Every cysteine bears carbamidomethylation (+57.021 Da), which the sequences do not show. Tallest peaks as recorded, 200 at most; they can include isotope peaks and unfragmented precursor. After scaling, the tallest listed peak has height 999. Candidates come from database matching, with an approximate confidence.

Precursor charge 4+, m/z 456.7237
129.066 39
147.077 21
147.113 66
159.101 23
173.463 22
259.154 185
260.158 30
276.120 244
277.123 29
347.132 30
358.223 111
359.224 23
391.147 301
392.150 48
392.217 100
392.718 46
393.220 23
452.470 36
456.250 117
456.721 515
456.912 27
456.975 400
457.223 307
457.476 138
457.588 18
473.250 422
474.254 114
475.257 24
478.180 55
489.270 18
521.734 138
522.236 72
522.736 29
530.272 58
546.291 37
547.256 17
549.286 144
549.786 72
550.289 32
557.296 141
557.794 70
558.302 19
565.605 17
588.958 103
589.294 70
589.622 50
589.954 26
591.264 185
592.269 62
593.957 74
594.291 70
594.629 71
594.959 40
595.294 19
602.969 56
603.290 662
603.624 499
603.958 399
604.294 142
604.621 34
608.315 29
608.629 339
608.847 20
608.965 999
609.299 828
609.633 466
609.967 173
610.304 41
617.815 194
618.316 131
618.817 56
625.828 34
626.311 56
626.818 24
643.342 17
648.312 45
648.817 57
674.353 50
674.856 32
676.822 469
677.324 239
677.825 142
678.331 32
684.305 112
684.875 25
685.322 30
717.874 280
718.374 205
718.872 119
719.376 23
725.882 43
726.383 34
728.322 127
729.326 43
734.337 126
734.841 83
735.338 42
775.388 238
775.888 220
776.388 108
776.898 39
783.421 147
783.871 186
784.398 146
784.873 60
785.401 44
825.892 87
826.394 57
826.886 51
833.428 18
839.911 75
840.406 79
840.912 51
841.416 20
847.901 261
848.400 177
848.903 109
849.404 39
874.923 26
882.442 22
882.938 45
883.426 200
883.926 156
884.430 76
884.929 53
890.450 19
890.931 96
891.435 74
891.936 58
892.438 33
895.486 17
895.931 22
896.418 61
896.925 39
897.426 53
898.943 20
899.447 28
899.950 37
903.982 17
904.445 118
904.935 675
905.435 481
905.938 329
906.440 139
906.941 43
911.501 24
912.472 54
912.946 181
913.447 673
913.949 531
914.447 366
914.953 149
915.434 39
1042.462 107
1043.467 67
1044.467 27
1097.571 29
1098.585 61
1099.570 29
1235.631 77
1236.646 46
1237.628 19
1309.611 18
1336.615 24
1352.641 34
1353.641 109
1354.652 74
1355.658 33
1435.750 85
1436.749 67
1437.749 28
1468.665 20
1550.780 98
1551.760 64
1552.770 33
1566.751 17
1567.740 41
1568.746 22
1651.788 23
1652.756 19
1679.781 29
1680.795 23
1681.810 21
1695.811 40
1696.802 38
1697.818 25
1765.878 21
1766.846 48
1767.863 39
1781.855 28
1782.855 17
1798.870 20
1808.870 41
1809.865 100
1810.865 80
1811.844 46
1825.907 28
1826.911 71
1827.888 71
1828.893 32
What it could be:
1. EEDSLHWQRPGDVQK (prob. 99%)
PTMs: none
Formula: C78H118N24O27
Calculated mass: 1822.8598 Da
Intensity explained: 41%
Protein: Pregnancy zone protein (Pzp, Q61838)
Protein's organism: Mus musculus
Precursor neutral mass: 1822.866 Da
Peak assignments:
mz,ion
456.72,precursor(4+)
676.82,c11(2+)
473.25,z4
456.98,precursor(4+) isotope
608.63,precursor(3+)
457.22,precursor(4+) 2nd isotope
391.15,c3
717.87,z12(2+)
847.90,c14(2+)
276.12,c2
677.32,c11(2+) isotope
775.39,z13(2+)
775.89,z13(2+) isotope
718.37,z12(2+) isotope
617.82,z10(2+)
783.87,c13(2+)
259.15,z2
848.40,c14(2+) isotope
783.42,z7
549.29,z9(2+)
677.83,c11(2+) 2nd isotope
457.48,precursor(4+) 3rd isotope
521.73,c8(2+)
618.32,z10(2+) isotope
728.32,c6
734.34,c12(2+)
718.87,z12(2+) 2nd isotope
474.25,z4+H
358.22,z3
848.90,c14(2+) 2nd isotope
776.39,z13(2+) 2nd isotope
1042.46,c8
392.22,z7(2+)
1550.78,z13+H
1435.75,z12+H
734.84,c12(2+) isotope
840.41,z14(2+) isotope
1235.63,z10+H
839.91,z14(2+)
522.24,c8(2+) isotope
549.79,z9(2+) isotope
1436.75,z12+H isotope
1043.47,c8 isotope
147.11,y1
530.27,z5
648.82,c10(2+) isotope
618.82,z10(2+) 2nd isotope
478.18,c4
840.91,z14(2+) 2nd isotope
674.35,z11(2+)
392.15,c3 isotope
392.72,z7(2+) isotope
648.31,c10(2+)
729.33,c6 isotope
735.34,c12(2+) 2nd isotope
849.40,c14(2+) 3rd isotope
546.29,y5
1352.64,c11
550.29,z9(2+) 2nd isotope
674.86,z11(2+) isotope
678.33,c11(2+) 3rd isotope
260.16,z2 isotope
277.12,c2 isotope
522.74,c8(2+) 2nd isotope
1097.57,z9
1437.75,z12+H 2nd isotope
1044.47,c8 2nd isotope
475.26,z4+H isotope
393.22,z7(2+) 2nd isotope
719.38,z12(2+) 3rd isotope
359.22,z3 isotope
147.08,c1
841.42,z14(2+) 3rd isotope
489.27,y4
565.61,c14(3+)
643.34,y6

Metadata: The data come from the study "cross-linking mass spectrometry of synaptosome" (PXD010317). Taxon: Mus musculus. Recorded for this sample: run type: fraction series; strain: C57BL/6; material: cerebellum; extract: synaptosome fraction; treatment: DSSO cross-linking; fraction: SCX fraction 19. The digestion used trypsin. Fragment spectra were generated by ETD and measured on LTQ Orbitrap Elite.